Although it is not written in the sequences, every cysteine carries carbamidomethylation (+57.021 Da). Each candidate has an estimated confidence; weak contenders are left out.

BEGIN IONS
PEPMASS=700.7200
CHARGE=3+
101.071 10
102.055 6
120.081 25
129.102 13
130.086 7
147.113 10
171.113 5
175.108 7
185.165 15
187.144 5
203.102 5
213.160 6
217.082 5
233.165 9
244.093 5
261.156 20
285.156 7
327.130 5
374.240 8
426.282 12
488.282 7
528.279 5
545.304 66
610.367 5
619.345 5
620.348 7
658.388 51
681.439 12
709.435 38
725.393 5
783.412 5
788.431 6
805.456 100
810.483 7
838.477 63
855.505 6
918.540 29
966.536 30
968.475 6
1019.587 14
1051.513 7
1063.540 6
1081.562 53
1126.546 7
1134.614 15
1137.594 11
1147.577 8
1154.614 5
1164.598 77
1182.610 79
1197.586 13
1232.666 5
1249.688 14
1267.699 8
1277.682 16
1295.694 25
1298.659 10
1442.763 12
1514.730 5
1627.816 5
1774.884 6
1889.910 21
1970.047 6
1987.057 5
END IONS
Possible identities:
#1 LGVRPSVEQDTLFLGNLNK	likely, 70%
#2 IGVRPSVEQDTLFLGNLNK	unlikely, 25%
These differ only by I and L, which have the same mass.
Measured neutral mass: 2099.138 Da
Annotation for the first candidate: 101.071 Q immonium, 102.055 E immonium, 120.081 F immonium, 129.102 y1-18, 130.086 y1-17, 147.113 y1, 171.113 b2, 217.082 internal-DT, 244.093 internal-QD, 261.156 y2, 285.156 internal-LGN, 374.240 y3, 426.282 b4, 488.282 y4, 528.279 y5-17, 545.304 y5, 610.367 b6, 658.388 y6, 681.439 a7, 709.435 b7, 788.431 y7-17, 805.456 y7, 810.483 a8, 838.477 b8, 918.540 y8, 966.536 b9, 1019.587 y9, 1081.562 b10, 1134.614 y10, 1154.614 a11, 1164.598 b11-18, 1182.610 b11, 1267.699 a12, 1277.682 b12-18, 1295.694 b12, 1442.763 b13, 1970.047 y18-17, 1987.057 y18

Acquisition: The sample originates from Nicotiana benthamiana. Protein digestion was performed with trypsin. The peak lists were processed by MaxQuant, which moves fragments of known charge to their 1+ m/z.